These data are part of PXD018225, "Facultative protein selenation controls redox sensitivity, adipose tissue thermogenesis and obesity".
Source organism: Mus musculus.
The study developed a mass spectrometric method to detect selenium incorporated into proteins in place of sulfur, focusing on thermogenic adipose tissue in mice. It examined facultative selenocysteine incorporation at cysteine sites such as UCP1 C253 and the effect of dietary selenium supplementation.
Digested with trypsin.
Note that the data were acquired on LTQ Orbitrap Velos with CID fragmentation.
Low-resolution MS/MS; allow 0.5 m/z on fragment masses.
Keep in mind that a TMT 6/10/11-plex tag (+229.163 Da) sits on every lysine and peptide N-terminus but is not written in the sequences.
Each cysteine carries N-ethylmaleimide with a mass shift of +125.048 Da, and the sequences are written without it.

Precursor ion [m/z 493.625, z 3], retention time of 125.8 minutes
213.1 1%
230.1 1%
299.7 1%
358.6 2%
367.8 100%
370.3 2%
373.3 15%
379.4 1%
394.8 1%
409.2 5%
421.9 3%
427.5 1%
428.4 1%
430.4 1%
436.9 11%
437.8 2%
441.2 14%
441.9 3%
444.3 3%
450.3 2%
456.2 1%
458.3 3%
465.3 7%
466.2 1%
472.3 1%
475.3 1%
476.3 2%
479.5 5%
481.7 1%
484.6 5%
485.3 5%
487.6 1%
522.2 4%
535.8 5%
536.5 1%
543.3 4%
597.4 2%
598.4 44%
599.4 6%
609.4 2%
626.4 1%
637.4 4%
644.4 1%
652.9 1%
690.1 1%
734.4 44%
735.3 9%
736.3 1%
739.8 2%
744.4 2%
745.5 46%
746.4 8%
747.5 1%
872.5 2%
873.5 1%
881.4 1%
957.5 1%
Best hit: LAALFPDLFSR [0.99]
Bond coverage: 7 of 10
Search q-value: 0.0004
Protein match: Multiple inositol polyphosphate phosphatase 1 (Minpp1, Q9Z2L6)
Residues: 155-165
Fragment matches: 367.8 -> y6^2+ | 373.3 -> b5^2+ | 409.2 -> y3 | 421.9 -> b6^2+ | 441.2 -> y7^2+ | 479.5 -> b7^2+ | 485.3 -> b3 | 522.2 -> y4 | 535.8 -> b8^2+ | 598.4 -> b4 | 599.4 -> b4 isotope | 609.4 -> b9^2+ | 637.4 -> y5 | 734.4 -> y6 | 735.3 -> y6 isotope | 745.5 -> b5 | 746.4 -> b5 isotope